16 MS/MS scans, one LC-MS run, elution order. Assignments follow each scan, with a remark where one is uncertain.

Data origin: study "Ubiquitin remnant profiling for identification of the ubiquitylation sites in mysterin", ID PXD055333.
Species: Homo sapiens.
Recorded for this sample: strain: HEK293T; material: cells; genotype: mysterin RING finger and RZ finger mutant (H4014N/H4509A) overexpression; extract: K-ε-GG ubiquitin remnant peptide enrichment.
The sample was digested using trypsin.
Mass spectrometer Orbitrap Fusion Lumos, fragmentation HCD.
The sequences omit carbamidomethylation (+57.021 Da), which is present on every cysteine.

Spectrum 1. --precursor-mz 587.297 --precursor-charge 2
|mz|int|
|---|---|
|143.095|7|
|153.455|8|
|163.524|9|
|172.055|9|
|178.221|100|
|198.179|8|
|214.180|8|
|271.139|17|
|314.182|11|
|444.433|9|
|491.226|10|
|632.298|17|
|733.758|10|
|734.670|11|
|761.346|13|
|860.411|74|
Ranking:
- AK(gg)VENEVDR (90%)
Explained peaks:
* 314.182 = b2
* 491.226 = b8-18^2
* 632.298 = y5
* 761.346 = y6
* 860.411 = y7

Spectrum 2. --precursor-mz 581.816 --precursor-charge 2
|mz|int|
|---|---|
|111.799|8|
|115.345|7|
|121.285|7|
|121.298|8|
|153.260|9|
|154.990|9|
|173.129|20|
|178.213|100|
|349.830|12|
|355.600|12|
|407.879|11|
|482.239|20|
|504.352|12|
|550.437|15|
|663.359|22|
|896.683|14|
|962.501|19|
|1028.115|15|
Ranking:
- SIGK(gg)TMVQGK (55%)
Explained peaks:
* 173.129 = a2
* 663.359 = y6
* 962.501 = y8

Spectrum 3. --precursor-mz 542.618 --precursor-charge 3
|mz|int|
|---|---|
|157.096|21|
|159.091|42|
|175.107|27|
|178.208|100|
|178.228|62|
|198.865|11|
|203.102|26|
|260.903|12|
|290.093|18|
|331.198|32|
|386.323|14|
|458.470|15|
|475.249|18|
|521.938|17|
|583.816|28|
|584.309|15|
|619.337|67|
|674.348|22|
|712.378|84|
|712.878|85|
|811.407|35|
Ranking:
- TTWAIK(gg)HAASNPSK (90%)
Explained peaks:
* 157.096 = y3-18^2
* 159.091 = immonium W
* 175.107 = a2
* 203.102 = b2
* 331.198 = y3
* 583.816 = y10^2
* 619.337 = y11^2
* 674.348 = y7
* 712.378 = y12^2
* 712.878 = y12^2 13C
* 811.407 = y8

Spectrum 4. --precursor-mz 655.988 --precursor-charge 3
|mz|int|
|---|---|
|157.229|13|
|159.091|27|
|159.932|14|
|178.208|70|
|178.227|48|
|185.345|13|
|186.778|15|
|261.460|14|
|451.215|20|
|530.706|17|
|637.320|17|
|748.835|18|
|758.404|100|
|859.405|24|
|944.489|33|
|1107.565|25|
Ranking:
- GSLK(gg)CAQYWPQKEEK (60%)
Explained peaks:
* 159.091 = immonium W
* 758.404 = y6
* 859.405 = b7
* 944.489 = y7
* 1107.565 = y8

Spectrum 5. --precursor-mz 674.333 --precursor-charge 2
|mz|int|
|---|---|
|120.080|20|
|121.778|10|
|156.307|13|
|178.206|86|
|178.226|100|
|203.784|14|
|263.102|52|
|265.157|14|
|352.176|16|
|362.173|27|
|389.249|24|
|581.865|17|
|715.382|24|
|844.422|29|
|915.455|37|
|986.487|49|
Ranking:
- FDVAAEYYK(gg)K (70%)
- FDVAAEYYKK(gg) (25%)
The fragments leave the site open.
Explained peaks for the first candidate:
* 120.080 = immonium F
* 263.102 = b2
* 362.173 = b3
* 389.249 = y2
* 715.382 = y4
* 844.422 = y5
* 915.455 = y6
* 986.487 = y7

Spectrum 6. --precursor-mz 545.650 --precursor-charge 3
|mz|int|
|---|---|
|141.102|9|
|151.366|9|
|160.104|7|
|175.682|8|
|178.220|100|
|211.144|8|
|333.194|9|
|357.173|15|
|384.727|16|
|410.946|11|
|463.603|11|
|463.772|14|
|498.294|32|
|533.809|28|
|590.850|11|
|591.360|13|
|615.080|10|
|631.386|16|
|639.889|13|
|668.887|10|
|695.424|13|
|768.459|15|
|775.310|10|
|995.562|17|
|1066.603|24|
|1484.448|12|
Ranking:
- LDQVIAGAVHK(gg)TIR (90%)
Explained peaks:
* 357.173 = b3
* 384.727 = y5^2
* 498.294 = y8^2
* 533.809 = y9^2
* 631.386 = y4
* 639.889 = y11^2
* 768.459 = y5
* 995.562 = y8
* 1066.603 = y9

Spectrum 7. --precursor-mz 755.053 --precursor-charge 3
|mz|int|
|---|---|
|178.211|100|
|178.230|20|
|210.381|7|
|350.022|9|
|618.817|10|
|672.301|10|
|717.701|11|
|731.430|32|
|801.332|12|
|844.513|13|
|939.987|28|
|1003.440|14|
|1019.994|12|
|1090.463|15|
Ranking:
- EREEQETTSSK(gg)ITELQLK (90%)
Explained peaks:
* 672.301 = b5
* 731.430 = y6
* 801.332 = b6
* 844.513 = y7
* 1003.440 = b8
* 1090.463 = b9

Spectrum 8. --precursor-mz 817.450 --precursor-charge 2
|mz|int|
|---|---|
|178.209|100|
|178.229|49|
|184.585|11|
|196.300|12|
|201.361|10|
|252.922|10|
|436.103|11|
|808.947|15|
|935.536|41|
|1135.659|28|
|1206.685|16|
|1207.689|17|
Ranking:
- LGQEATVGK(gg)ATGFLK (55%)
- LGQEATVGKATGFLK(gg) (5%)
The fragments leave the site open.
Explained peaks for the first candidate:
* 808.947 = precursor-17^2
* 935.536 = y8
* 1135.659 = y10
* 1206.685 = y11
* 1207.689 = y11 13C

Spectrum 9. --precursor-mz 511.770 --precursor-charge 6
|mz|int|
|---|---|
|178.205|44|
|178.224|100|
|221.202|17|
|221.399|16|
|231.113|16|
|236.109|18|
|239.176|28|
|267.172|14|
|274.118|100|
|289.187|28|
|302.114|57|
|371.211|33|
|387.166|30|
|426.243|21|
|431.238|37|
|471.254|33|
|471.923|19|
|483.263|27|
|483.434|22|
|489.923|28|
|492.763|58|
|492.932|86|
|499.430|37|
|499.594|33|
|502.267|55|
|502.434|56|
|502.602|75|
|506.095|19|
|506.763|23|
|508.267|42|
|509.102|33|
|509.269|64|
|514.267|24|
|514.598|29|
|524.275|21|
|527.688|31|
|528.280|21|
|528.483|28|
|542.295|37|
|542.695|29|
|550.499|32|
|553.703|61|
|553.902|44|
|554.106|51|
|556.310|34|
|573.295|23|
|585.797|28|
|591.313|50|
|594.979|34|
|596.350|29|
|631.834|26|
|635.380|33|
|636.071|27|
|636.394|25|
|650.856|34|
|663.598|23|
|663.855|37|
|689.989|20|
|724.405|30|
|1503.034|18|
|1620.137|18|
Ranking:
- DWIKDRVEQIK(gg)EYHHLHQAVHAAK (70%)
- DWIK(gg)DRVEQIKEYHHLHQAVHAAK (20%)
The fragments leave the site open.
Explained peaks for the first candidate:
* 274.118 = a2
* 289.187 = y3
* 302.114 = b2
* 371.211 = y10^3
* 426.243 = y4
* 431.238 = y8^2
* 471.254 = y12^3
* 509.269 = b11^3
* 514.267 = y13^3
* 514.598 = y13^3 13C
* 556.310 = y10^2
* 585.797 = b9^2
* 594.979 = y14^3
* 596.350 = y6
* 724.405 = y7

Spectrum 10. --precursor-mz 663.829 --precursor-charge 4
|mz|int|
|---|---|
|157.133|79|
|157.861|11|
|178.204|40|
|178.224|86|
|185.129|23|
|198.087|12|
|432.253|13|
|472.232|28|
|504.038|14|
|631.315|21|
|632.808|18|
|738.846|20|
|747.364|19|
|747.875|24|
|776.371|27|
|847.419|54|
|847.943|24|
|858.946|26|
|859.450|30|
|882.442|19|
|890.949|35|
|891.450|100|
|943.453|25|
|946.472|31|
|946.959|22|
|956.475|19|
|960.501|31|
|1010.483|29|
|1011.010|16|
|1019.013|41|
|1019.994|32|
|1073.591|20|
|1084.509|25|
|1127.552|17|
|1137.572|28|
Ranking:
- AIGSASEGAQSSLQEVYHK(gg)SM(ox)TLK (65%)
- AIGSASEGAQSSLQEVYHKSM(ox)TLK(gg) (25%)
The fragments leave the site open.
Explained peaks for the first candidate:
* 157.133 = a2
* 185.129 = b2
* 738.846 = y11-17^2
* 747.364 = y11^2
* 847.419 = y13^2
* 858.946 = y14-64^2
* 859.450 = y14-64^2 13C
* 882.442 = y14-17^2
* 890.949 = y14^2
* 946.472 = y15-17^2
* 1010.483 = y17-17^2
* 1019.013 = y17^2
* 1137.572 = y8

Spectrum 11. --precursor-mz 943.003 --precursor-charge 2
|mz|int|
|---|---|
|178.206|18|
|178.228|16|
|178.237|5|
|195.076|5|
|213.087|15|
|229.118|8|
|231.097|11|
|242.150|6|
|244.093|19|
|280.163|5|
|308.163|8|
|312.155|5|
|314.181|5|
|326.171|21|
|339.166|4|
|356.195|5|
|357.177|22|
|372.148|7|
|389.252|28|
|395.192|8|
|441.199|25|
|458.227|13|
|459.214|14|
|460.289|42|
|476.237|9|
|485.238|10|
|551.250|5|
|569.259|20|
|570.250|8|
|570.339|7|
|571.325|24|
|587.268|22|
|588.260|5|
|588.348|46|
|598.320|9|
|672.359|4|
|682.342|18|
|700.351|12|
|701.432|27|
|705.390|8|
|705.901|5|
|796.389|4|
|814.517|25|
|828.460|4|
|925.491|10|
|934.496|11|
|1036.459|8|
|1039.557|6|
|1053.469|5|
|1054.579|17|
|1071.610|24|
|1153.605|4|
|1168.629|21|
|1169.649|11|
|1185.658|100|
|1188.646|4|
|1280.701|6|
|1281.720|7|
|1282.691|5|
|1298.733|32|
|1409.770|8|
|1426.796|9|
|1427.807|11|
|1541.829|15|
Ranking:
- ETLDQINQELIQAK(gg)K (98%)
Explained peaks:
* 213.087 = b2-18
* 229.118 = internal-LD
* 231.097 = b2
* 242.150 = internal-QI
* 244.093 = internal-DQ
* 314.181 = internal-AK(gg)
* 326.171 = b3-18
* 356.195 = internal-QIN
* 357.177 = internal-LDQ
* 372.148 = internal-NQE
* 389.252 = y2
* 441.199 = b4-18
* 458.227 = internal-TLDQ
* 459.214 = b4
* 460.289 = y3
* 485.238 = internal-INQE
* 569.259 = b5-18
* 570.339 = y4-18
* 571.325 = y4-17
* 587.268 = b5
* 588.348 = y4
* 672.359 = a6
* 682.342 = b6-18
* 700.351 = b6
* 701.432 = y5
* 705.390 = y11-17^2
* 796.389 = b7-18
* 814.517 = y6
* 934.496 = precursor-17^2
* 1054.579 = y8-17
* 1071.610 = y8
* 1168.629 = y9-17
* 1185.658 = y9
* 1281.720 = y10-17
* 1298.733 = y10
* 1409.770 = y11-17
* 1426.796 = y11
* 1427.807 = y11 13C
* 1541.829 = y12

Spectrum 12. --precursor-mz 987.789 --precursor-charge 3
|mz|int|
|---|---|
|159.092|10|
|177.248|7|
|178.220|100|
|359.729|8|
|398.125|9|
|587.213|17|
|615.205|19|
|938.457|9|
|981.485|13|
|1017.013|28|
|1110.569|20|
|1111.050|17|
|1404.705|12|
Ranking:
- (pyro)-QSDDWQWASASAK(gg)SEEEEKLAELAR (30%)
- (pyro)-QSDDWQWASASAKSEEEEK(gg)LAELAR (30%)
The fragments leave the site open.
Explained peaks for the first candidate:
* 159.092 = immonium W
* 587.213 = a5
* 615.205 = b5
* 981.485 = y17^2
* 1017.013 = y18^2

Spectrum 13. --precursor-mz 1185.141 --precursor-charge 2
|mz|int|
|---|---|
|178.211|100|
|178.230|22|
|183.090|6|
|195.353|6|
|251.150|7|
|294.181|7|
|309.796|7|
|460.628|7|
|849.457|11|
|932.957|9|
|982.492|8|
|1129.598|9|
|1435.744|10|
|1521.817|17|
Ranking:
- LHQDLK(gg)SGEVTLAEIDVIFK (60%)
Explained peaks:
* 251.150 = b2
* 294.181 = y2
* 849.457 = b6
* 1435.744 = b12

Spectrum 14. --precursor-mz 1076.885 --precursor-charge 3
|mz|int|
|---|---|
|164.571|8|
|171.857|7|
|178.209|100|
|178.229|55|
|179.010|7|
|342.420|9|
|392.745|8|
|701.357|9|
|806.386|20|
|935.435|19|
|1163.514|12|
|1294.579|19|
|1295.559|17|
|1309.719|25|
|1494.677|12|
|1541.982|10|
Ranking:
- WLGEQLK(gg)QLVPASGLTVMDLEAEGTCLR (60%)
Explained peaks:
* 806.386 = y7
* 935.435 = y8
* 1163.514 = y10
* 1294.579 = y11
* 1309.719 = b10
* 1494.677 = y13

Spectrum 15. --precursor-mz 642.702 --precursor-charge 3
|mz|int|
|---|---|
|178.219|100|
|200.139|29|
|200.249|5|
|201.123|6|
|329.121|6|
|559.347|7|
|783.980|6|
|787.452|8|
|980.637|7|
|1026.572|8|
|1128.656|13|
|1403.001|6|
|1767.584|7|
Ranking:
- NINITK(gg)DLLDLLVEAK (90%)
Explained peaks:
* 200.139 = a2
* 201.123 = y2-17
* 559.347 = y5
* 787.452 = y7
* 1026.572 = b8
* 1128.656 = y10

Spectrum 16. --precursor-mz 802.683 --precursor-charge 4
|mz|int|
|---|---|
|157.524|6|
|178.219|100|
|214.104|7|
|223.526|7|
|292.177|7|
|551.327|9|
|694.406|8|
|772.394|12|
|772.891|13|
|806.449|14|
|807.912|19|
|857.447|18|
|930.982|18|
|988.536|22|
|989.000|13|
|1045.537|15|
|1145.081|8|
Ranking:
- FHPTPLLLSLLDFVAPSRPFVVYCQYK (60%)
Explained peaks:
* 551.327 = b10-18^2
* 772.394 = y12^2
* 772.891 = y12^2 13C
* 807.912 = y13^2
* 857.447 = y14^2
* 930.982 = y15^2